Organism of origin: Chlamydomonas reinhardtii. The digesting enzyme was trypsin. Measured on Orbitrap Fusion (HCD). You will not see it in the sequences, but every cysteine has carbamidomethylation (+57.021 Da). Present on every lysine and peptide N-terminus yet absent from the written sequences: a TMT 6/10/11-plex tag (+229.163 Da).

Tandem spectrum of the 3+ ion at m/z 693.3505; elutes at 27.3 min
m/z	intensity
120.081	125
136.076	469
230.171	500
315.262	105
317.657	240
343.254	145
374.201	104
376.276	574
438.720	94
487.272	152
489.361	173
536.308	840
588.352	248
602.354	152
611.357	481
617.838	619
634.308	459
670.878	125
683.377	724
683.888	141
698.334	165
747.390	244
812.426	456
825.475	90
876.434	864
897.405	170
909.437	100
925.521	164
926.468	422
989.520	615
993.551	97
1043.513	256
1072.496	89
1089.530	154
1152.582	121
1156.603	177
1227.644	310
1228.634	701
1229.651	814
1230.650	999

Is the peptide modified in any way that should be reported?
Yes, it is modified: oxidation on M3.

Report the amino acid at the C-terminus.
K = lysine.

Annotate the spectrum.
120.08 -> immonium F, 136.08 -> immonium Y, 230.17 -> tag ion, 376.28 -> y1, 487.27 -> b2, 536.31 -> y2, 634.31 -> b3, 683.38 -> y3, 747.39 -> b4, 812.43 -> y4, 876.43 -> b5, 909.44 -> y5-17, 925.52 -> b6-64, 926.47 -> y5, 989.52 -> b6, 1072.50 -> y6-17, 1089.53 -> y6, 1152.58 -> b7

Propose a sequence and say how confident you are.
EQM[Oxidation]LELYNEFCK
Assignment confidence: 99%
Other possibilities: -

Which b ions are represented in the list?
b2, b3, b4, b5, b6 and b7.

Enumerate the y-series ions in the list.
y1, y2, y3, y4, y5 and y6.